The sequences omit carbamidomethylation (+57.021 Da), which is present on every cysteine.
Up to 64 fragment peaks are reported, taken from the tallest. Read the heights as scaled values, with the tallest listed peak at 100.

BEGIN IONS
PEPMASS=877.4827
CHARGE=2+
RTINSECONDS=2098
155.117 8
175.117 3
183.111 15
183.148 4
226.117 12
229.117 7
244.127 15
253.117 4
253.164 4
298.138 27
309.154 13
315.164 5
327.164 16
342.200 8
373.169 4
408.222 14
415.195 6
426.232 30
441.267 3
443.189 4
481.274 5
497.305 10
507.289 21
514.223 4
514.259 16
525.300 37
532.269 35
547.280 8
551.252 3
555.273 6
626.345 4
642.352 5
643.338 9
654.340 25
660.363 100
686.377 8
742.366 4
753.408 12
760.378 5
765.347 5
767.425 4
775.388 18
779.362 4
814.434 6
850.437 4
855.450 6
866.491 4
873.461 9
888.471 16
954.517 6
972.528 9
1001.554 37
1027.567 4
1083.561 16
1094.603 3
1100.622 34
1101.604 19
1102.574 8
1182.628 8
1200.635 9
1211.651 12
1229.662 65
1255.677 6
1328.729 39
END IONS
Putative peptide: [+26.0157]-VGDKVEVLIDIREDK [strong, 85%]
Theoretical neutral mass: 1752.9622 Da
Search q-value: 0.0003
Taxon: Flavobacterium johnsoniae
Stretches of unproven order: V1-G2, R12-K15
Peak labels: a2 (155.117) | b2 (183.111) | int VE (229.117) | y2-H2O (244.127) | b3 (298.138) | int EVL (342.200) | y3-H2O (373.169) | b4-H2O (408.222) | b4 (426.232) | int VEVL (441.267) | a5 (497.305) | b5-H2O (507.289) | int DIRE (514.259) | b5 (525.300) | y4 (547.280) | a6 (626.345) | y5-H2O (642.352) | y5-NH3 (643.338) | b6 (654.340) | y5 (660.363) | b7 (753.408) | y6 (775.388) | b8 (866.491) | y7 (888.471) | y8 (1001.554) | b10 (1094.603) | y9 (1100.622) | y10-H2O (1211.651) | y10 (1229.662) | y11 (1328.729)

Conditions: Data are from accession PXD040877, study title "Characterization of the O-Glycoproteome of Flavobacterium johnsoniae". Derived from Flavobacterium johnsoniae UW101. Conditions of this sample: strain: UW101; material: soluble fraction; extract: SDS-PAGE gel bands, trypsin digest. Digestion was done with trypsin. Measurements were performed with Orbitrap Fusion Lumos as the instrument.